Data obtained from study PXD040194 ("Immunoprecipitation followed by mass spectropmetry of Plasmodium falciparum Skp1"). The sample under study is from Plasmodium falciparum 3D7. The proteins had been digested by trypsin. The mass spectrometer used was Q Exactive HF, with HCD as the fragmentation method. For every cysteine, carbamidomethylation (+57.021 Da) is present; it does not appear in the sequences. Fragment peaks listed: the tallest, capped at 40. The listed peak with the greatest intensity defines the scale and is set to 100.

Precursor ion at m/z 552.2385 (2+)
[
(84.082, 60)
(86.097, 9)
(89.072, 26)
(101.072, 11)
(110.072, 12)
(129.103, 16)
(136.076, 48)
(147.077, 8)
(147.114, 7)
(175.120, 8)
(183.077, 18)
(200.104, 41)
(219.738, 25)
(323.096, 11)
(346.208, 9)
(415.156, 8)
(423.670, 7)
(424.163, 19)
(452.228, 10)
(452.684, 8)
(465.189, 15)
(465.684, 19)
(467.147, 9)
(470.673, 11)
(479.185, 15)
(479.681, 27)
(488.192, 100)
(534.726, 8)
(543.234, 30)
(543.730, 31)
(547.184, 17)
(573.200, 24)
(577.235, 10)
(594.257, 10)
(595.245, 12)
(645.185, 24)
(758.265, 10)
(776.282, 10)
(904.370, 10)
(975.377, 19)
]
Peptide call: AQYEDIAQK, carrying a calcium ion in place of two protons (+37.947 Da) at an undetermined site [90%]
Source protein: Keratin, type II cytoskeletal 1 (KRT1, P04264) | Species: Homo sapiens | Precursor neutral mass: 1102.462 Da
Assignments:
[
(84.082, 60) imm. K-NH3
(86.097, 9) imm. L/I
(89.072, 26) none
(101.072, 11) imm. Q
(110.072, 12) none
(129.103, 16) y1-H2O
(136.076, 48) imm. Y
(147.077, 8) none
(147.114, 7) y1
(175.120, 8) none
(183.077, 18) b2-NH3
(200.104, 41) b2
(219.738, 25) none
(323.096, 11) none
(346.208, 9) y3
(415.156, 8) none
(423.670, 7) none
(424.163, 19) none
(452.228, 10) none
(452.684, 8) y7²⁺
(465.189, 15) none
(465.684, 19) none
(467.147, 9) int ED[Cation:Ca]IA
(470.673, 11) none
(479.185, 15) none
(479.681, 27) none
(488.192, 100) none
(534.726, 8) none
(543.234, 30) p-H2O²⁺
(543.730, 31) p-NH3²⁺
(547.184, 17) none
(573.200, 24) none
(577.235, 10) none
(594.257, 10) y5-H2O
(595.245, 12) y5-NH3
(645.185, 24) b5
(758.265, 10) b6
(776.282, 10) none
(904.370, 10) y7
(975.377, 19) none
]